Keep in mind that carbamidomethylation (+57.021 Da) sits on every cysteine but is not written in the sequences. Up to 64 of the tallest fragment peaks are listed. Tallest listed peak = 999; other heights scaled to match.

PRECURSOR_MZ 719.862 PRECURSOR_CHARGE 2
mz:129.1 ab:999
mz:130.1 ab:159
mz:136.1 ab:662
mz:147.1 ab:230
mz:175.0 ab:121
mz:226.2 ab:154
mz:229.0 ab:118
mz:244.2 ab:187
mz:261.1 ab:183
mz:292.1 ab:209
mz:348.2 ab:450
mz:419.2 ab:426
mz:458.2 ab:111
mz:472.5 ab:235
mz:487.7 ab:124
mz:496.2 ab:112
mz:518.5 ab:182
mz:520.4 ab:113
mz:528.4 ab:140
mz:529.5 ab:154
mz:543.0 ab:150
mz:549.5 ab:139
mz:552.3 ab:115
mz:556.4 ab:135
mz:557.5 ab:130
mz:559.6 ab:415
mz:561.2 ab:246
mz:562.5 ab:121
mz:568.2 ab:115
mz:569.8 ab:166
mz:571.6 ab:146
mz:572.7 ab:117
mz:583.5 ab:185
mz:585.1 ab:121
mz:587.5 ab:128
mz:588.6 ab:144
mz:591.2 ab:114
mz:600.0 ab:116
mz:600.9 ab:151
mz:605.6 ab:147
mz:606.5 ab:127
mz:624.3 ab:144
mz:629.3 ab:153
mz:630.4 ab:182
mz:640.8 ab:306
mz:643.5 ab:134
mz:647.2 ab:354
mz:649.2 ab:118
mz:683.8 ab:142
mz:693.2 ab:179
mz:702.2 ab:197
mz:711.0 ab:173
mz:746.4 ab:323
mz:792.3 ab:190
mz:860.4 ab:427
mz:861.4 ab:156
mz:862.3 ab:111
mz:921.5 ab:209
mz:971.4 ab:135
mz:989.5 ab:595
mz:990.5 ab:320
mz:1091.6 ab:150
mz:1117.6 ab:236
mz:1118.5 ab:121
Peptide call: GTYKENVEVASNK
Probability: 99%
Modifications: none | Share of listed intensity explained: 59%
Fragment annotation:
129.1,y1-H2O+
136.1,immonium Y
989.5,y9+
348.2,y3+
860.4,y8+
419.2,y4+
559.6,y10++
647.2,y6+
746.4,y7+
990.5,y9+ 13C
640.8,y11++
561.2,b5-H2O+
1117.6,y10+
147.1,y1+
921.5,b8+
792.3,b7+
244.2,y2-NH3+
261.1,y2+
693.2,b6+
711.0,precursor-H2O++
861.4,y8+ 13C
629.3,y6-H2O+
1091.6,b10+
971.4,y9-H2O+
1118.5,y10+ 13C

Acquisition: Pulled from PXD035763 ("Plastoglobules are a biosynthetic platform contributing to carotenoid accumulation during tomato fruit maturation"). This one is from Solanum lycopersicum. Plastoglobules were isolated from chloroplasts of mature green tomato fruit and chromoplasts of ripe red fruit. Their proteomes were compared to test whether chromoplast plastoglobules act as a carotenoid biosynthesis platform. Two independent biological replicates were analysed per plastid type. Recorded for this sample: strain: Micro-Tom; material: fruit plastoglobules. Proteins were subjected to digestion with trypsin. What were the spectra measured on? Orbitrap Exploris 480. Fragment tolerance: 0.5 m/z.